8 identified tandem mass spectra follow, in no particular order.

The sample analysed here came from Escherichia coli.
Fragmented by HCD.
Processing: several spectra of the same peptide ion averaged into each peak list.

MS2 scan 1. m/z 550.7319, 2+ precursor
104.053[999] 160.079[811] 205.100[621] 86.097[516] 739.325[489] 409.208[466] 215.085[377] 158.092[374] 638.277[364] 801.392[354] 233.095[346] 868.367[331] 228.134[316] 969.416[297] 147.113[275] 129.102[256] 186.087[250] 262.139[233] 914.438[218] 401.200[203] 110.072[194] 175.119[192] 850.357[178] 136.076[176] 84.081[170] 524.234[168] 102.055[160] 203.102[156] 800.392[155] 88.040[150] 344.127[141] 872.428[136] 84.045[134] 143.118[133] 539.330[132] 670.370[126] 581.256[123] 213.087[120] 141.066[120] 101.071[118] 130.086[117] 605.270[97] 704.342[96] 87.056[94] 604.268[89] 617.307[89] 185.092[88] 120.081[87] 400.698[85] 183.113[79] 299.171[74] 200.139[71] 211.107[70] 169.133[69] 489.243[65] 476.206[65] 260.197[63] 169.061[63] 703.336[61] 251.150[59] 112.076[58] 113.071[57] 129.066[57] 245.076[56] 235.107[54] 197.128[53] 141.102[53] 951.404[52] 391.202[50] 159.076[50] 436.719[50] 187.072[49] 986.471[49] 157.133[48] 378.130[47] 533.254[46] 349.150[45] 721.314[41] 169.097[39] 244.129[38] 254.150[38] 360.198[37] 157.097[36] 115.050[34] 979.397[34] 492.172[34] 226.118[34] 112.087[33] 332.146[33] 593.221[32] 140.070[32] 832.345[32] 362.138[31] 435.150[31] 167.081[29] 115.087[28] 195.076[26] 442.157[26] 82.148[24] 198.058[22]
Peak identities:
- 147.113: y1
- 262.139: y2
- 409.208: y3
- 524.234: y4
- 581.256: y5
- 638.277: y6
- 739.325: y7
- 868.367: y8
- 969.416: y9
- 233.095: b2
- 362.138: b3
- 129.102: y1-H2O
- 130.086: y1-NH3
- 244.129: y2-H2O
- 391.202: y3-H2O
- 721.314: y7-H2O
- 850.357: y8-H2O
- 951.404: y9-H2O
- 476.206: y9-H2O^2
- 215.085: b2-H2O
- 344.127: b3-H2O
- 205.100: a2
- 87.056: GG-CO internal
- 115.050: GG internal
- 141.066: TG-H2O internal
- 159.076: TG internal
- 332.146: TET internal
- 378.130: N(deam)FD internal
- 435.150: GN(deam)FD internal
- 84.045: immonium E-H2O
- 84.081: immonium K-NH3
- 88.040: immonium D
- 102.055: immonium E
- 104.053: immonium M
- 120.081: immonium F
Putative peptide: MTETGGN(deam)FDK [very high]

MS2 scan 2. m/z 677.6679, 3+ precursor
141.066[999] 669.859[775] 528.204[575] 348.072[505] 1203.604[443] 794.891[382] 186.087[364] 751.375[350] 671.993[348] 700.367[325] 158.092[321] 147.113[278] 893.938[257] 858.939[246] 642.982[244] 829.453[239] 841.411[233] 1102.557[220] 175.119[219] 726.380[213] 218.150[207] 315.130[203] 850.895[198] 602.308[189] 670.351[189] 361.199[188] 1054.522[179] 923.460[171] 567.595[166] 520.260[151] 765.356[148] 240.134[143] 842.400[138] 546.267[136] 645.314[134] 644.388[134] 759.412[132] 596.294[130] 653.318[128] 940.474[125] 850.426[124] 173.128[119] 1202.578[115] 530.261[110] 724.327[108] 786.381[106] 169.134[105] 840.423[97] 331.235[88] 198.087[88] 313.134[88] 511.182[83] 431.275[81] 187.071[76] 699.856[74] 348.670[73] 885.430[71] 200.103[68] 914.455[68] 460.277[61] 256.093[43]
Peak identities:
- 147.113: y1
- 218.150: y2
- 331.235: y3
- 460.277: y4
- 841.411: y7
- 940.474: y8
- 1054.522: y9
- 596.294: y10^2
- 751.375: y13^2
- 794.891: y14^2
- 858.939: y15^2
- 923.460: y16^2
- 186.087: b2
- 315.130: b3
- 530.261: b5
- 726.380: b7
- 840.423: b8
- 546.267: b10^2
- 653.318: b12^2
- 850.895: b15^2
- 850.426: y15-NH3^2
- 914.455: y16-H2O^2
- 158.092: a2
- 671.993: precursor-NH3^3
- 511.182: DHEE internal
Putative peptide: NAEKSPVNHNVDHEEIAK [very high]

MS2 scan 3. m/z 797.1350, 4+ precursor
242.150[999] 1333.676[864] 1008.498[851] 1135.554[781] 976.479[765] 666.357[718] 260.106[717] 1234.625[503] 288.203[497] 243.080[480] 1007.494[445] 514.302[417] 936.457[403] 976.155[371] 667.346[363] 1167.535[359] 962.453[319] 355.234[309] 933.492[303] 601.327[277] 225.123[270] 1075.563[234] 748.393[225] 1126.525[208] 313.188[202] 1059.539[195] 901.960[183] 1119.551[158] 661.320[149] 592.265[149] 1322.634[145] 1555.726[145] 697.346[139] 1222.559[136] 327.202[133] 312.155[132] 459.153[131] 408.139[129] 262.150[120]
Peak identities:
- 288.203: y2
- 514.302: y4
- 601.327: y5
- 748.393: y6
- 936.457: y8
- 1007.494: y9
- 1135.554: y10
- 1234.625: y11
- 976.155: y25^3
- 260.106: b2
- 243.080: b2-NH3
- 667.346: PVFSHV internal
- 976.479: y25^3 13C
Putative peptide: MQPSLRSEYEYPVFSHVQAGMFSPELR [high]

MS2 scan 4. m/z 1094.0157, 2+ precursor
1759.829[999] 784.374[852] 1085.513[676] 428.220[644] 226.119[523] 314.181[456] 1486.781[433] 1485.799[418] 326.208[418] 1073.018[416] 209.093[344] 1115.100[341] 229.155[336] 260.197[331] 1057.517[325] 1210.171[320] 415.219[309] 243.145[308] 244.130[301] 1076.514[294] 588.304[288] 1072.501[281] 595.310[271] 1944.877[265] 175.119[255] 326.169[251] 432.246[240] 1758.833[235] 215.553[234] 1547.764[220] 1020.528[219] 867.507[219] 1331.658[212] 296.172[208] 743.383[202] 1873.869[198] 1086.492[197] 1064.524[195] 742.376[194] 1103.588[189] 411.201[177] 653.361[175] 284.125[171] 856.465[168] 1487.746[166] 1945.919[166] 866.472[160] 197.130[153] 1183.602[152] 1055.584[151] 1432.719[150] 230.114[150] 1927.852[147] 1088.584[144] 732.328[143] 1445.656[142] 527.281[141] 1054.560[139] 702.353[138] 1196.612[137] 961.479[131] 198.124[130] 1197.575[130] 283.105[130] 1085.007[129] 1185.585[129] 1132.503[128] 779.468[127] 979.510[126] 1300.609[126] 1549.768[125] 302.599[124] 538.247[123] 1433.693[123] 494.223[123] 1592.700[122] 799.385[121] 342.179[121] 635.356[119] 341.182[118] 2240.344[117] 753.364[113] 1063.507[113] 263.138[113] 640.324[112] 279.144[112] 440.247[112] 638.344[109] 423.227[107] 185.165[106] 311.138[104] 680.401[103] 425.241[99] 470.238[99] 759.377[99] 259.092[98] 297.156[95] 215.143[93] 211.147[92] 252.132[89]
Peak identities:
- 260.197: y2
- 432.246: y4
- 595.310: y5
- 742.376: y6
- 1331.658: y11
- 1432.719: y12
- 1547.764: y13
- 1759.829: y15
- 1873.869: y16
- 1944.877: y17
- 243.145: b2
- 314.181: b3
- 428.220: b4
- 640.324: b6
- 1132.503: b10
- 1445.656: b13
- 1592.700: b14
- 1927.852: b17
- 415.219: y4-NH3
- 226.119: b2-NH3
- 296.172: b3-H2O
- 297.156: b3-NH3
- 411.201: b4-NH3
- 215.143: a2
- 1085.007: precursor-H2O^2
- 1085.513: precursor-NH3^2
Putative peptide: NKANPDDTFEAQ(deam)LFYGDLK [high]; NKAN(deam)PDDTFEAQLFYGDLK [very low]

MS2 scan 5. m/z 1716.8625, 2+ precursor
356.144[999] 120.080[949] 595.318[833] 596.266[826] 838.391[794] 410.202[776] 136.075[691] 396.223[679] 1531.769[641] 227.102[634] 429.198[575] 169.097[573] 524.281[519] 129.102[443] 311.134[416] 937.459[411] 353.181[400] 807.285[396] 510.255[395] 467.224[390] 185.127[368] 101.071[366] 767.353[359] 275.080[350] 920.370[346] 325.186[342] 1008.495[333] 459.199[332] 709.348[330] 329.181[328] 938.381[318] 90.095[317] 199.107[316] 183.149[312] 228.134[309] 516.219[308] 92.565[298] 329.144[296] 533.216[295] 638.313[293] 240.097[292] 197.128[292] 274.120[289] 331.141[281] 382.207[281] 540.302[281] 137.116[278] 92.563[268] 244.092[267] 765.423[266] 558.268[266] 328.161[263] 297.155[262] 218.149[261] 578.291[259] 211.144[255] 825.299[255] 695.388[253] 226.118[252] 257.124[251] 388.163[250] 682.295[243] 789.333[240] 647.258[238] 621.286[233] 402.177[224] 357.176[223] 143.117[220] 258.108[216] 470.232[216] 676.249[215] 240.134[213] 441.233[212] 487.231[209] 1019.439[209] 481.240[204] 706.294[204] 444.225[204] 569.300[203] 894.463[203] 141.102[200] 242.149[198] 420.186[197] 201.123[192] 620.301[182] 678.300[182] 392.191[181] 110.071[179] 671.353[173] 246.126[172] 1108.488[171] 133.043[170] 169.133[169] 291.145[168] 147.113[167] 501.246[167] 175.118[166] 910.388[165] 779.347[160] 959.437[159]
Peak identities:
- 147.113: y1
- 218.149: y2
- 510.255: y4
- 638.313: y5
- 767.353: y6
- 838.391: y7
- 937.459: y8
- 1008.495: y9
- 1531.769: y14
- 825.299: b9
- 938.381: b10
- 1108.488: b12
- 129.102: y1-H2O
- 201.123: y2-NH3
- 329.181: y3-H2O
- 620.301: y5-H2O
- 621.286: y5-NH3
- 533.216: b6-H2O
- 647.258: b8-H2O
- 807.285: b9-H2O
- 920.370: b10-H2O
- 1019.439: b11-H2O
- 910.388: a10
- 242.149: AVA internal
- 275.080: GGC(cam) internal
- 311.134: AEQ-H2O internal
- 328.161: QQA internal
- 329.144: AEQ internal
- 331.141: GC(cam)I internal
- 356.144: PEE internal
- 388.163: GGC(cam)I internal
- 396.223: PAVQ internal
- 444.225: C(cam)IVA internal
- 524.281: PAVQQ internal
- 595.318: PAVQQA internal
- 101.071: immonium Q
- 120.080: immonium F
- 133.043: immonium C(cam)
- 136.075: immonium Y
Putative peptide: MTGGGFGGC(cam)IVALIPEELVPAVQQAVAEQYEAK [high]

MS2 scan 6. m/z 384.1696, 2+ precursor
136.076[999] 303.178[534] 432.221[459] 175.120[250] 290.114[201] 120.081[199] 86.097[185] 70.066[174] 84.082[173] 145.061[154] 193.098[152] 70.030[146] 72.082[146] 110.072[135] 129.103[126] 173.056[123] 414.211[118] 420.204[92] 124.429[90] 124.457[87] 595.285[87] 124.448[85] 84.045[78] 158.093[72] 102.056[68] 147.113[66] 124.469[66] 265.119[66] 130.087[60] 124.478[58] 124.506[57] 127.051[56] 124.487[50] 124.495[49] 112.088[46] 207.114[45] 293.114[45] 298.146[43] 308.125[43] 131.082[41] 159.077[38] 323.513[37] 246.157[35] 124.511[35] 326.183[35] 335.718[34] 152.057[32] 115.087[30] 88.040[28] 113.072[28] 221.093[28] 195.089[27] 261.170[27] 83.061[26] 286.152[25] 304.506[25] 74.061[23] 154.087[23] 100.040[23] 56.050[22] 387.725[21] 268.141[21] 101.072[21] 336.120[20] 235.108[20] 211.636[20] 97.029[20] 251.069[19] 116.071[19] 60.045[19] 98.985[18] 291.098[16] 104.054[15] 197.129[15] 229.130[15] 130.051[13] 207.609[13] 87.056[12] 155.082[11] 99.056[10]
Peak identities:
- 175.120: y1
- 246.157: y2
- 303.178: y3
- 432.221: y4
- 595.285: y5
- 298.146: y5^2
- 173.056: b2
- 336.120: b3
- 158.093: y1-NH3
- 229.130: y2-NH3
- 286.152: y3-NH3
- 414.211: y4-H2O
- 207.609: y4-H2O^2
- 88.040: a1
- 145.061: a2
- 308.125: a3
- 193.098: GY-CO internal
- 221.093: GY internal
- 265.119: YE-CO internal
- 293.114: YE internal
- 84.045: immonium E-H2O
- 102.056: immonium E
- 112.088: immonium R-NH3
- 136.076: immonium Y
Putative peptide: N(deam)GYEGAR [very high]

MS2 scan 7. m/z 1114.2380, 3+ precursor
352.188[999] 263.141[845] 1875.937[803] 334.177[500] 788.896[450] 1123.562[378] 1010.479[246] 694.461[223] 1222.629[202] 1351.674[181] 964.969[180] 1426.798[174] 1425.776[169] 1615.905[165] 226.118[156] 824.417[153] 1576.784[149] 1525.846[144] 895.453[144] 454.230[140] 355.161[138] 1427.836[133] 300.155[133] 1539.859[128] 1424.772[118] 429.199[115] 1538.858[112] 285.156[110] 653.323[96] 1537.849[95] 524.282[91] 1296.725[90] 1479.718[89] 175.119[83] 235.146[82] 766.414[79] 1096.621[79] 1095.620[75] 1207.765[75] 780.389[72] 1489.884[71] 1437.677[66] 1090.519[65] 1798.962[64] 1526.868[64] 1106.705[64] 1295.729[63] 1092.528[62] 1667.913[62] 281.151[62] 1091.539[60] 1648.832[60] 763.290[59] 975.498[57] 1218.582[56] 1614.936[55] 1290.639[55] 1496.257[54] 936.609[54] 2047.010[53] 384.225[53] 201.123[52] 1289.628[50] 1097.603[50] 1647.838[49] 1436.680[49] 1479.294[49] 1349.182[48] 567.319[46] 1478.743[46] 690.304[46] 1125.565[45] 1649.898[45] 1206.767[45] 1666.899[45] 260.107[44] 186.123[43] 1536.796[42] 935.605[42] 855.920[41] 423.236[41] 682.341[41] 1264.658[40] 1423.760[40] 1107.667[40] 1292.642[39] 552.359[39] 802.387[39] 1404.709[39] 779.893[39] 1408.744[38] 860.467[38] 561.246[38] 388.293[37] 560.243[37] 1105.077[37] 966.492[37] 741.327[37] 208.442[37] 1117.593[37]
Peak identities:
- 175.119: y1
- 423.236: y3
- 524.282: y4
- 653.323: y5
- 766.414: y6
- 895.453: y7
- 1010.479: y8
- 1123.562: y9
- 1222.629: y10
- 1351.674: y11
- 1479.718: y12
- 1576.784: y13
- 788.896: y13^2
- 1647.838: y14
- 824.417: y14^2
- 1875.937: y16
- 779.893: y13-H2O^2
- 780.389: y13-NH3^2
- 226.118: b2-NH3
- 300.155: VEA internal
- 355.161: PQE internal
- 454.230: PQEV internal
- 567.319: PQEVI internal
- 682.341: PQEVID internal
- 1648.832: y14 13C
Putative peptide: NKLHKAHYVLM(ox)NVEAPQEVIDELETTFR [very high]

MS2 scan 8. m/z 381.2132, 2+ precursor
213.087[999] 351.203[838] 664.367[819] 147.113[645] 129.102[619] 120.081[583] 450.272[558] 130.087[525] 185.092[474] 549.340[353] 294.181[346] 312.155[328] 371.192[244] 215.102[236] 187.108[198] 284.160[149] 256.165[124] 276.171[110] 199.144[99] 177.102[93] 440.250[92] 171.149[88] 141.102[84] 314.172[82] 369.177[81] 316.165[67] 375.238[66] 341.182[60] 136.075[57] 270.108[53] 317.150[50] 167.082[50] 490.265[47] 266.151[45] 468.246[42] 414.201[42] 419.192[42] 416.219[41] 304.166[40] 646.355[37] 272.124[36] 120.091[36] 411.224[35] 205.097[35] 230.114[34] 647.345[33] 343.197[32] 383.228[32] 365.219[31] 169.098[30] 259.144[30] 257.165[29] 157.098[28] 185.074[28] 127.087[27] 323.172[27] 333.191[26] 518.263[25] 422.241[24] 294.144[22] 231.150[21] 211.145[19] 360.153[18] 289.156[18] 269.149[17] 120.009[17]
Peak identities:
- 147.113: y1
- 294.181: y2
- 351.203: y3
- 450.272: y4
- 549.340: y5
- 664.367: y6
- 213.087: b2
- 312.155: b3
- 411.224: b4
- 468.246: b5
- 129.102: y1-H2O
- 130.087: y1-NH3
- 276.171: y2-H2O
- 333.191: y3-H2O
- 646.355: y6-H2O
- 647.345: y6-NH3
- 294.144: b3-H2O
- 185.092: a2
- 284.160: a3
- 383.228: a4
- 440.250: a5
- 157.098: VG internal
- 171.149: VV-CO internal
- 177.102: GF-CO internal
- 187.108: DV-CO internal
- 199.144: VV internal
- 205.097: GF internal
- 215.102: DV internal
- 256.165: VVG internal
- 304.166: VGF internal
- 314.172: DVV internal
- 371.192: DVVG internal
- 120.081: immonium F
- 257.165: VVG internal 13C
Putative peptide: PDVVGFK [very high]